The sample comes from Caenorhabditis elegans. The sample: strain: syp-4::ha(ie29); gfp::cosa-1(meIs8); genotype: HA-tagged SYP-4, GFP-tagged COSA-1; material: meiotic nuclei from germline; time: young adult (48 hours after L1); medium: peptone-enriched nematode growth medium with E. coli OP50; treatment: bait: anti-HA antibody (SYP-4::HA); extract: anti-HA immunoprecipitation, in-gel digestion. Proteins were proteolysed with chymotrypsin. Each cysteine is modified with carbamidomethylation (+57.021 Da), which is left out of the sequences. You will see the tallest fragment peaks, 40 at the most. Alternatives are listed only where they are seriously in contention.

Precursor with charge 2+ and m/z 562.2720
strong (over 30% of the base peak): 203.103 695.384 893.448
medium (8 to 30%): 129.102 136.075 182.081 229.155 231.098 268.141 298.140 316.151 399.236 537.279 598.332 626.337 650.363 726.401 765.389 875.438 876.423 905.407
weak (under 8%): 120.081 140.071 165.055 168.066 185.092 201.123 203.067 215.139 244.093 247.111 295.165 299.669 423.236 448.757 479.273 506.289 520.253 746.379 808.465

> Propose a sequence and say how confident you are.
#1 TEQDLNTRF [confident, 99%]

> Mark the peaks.
203.103 a2, 893.448 y7, 650.363 y5, 765.389 y6, 537.279 y4, 231.098 b2, 875.438 y7-H2O, 876.423 y7-NH3, 423.236 y3, 520.253 y4-NH3, 120.081 immonium F

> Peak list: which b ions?
b2.

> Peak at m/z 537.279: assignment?
m/z 537.279 is labelled y4, which refers to the last 4 residues (NTRF), charge 1+.